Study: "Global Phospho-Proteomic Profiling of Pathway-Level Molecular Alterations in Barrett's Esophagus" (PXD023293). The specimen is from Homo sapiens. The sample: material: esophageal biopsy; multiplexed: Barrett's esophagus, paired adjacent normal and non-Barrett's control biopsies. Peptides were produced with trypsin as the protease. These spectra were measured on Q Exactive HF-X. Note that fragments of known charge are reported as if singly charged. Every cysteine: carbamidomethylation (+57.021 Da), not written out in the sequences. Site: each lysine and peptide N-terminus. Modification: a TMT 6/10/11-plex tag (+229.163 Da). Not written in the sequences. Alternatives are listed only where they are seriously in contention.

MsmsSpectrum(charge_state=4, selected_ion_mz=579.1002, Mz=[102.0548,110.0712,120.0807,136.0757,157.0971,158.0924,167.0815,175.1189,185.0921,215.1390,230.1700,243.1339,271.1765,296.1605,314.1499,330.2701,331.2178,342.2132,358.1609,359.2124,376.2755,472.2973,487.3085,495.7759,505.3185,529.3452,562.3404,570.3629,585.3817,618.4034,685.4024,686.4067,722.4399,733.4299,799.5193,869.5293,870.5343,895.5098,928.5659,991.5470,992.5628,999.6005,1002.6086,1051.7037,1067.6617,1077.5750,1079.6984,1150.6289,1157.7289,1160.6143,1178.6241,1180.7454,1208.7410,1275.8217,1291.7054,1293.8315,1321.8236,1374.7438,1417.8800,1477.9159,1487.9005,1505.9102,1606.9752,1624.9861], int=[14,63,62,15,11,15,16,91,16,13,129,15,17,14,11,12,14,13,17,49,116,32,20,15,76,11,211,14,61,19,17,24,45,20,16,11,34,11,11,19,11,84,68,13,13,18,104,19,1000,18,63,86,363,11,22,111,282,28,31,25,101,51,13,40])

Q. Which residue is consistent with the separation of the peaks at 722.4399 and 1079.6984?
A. Observed 357.2585, residue mass 357.2579, matched to lysine (K) with a TMT 6/10/11-plex tag.

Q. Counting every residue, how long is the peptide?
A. Number of residues: 14.

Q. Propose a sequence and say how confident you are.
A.
* ELLHKELPSFVGEK (99%)

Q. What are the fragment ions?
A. 102.05 = Imm-E | 110.07 = Imm-H | 120.08 = Imm-F | 157.10 = internal VG | 167.08 = internal PS-H2O | 185.09 = internal PS | 215.14 = internal EL-CO | 230.17 = cleaved tag | 243.13 = internal EL | 331.22 = a1 | 359.21 = b1 | 376.28 = y1 | 472.30 = b2 | 487.31 = y2-H2O | 505.32 = y2 | 562.34 = y3 | 585.38 = b3 | 722.44 = b4 | 895.51 = y6 | 992.56 = y7 | 1051.70 = a5 | 1079.70 = b5 | 1180.75 = a6 | 1208.74 = b6 | 1293.83 = a7 | 1321.82 = b7 | 1477.92 = a9 | 1487.90 = b9-H2O | 1505.91 = b9